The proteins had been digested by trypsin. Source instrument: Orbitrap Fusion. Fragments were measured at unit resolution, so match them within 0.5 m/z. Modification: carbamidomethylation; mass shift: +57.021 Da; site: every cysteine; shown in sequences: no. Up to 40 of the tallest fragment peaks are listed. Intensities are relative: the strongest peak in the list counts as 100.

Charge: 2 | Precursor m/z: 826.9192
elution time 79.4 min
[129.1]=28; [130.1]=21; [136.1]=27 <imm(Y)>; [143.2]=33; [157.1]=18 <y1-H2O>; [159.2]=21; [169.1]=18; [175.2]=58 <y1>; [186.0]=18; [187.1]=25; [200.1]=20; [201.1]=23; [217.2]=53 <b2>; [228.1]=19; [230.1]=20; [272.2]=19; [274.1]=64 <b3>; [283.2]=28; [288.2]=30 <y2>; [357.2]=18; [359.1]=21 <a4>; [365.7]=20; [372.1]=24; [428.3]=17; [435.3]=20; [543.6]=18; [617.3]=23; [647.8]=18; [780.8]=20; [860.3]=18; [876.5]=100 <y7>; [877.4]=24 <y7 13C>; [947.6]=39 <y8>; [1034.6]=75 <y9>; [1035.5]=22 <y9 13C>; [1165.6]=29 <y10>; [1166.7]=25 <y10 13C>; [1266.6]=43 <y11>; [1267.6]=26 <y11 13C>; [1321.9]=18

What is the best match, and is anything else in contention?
{"SEGITMSAPYLSQLR": 0.99}

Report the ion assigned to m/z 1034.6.
m/z 1034.6 = y9; the last 9 residues (SAPYLSQLR), charge 1+.

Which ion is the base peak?
m/z 876.5 corresponds to y7, i.e. the last 7 residues (PYLSQLR), charge 1+.

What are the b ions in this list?
b2 and b3.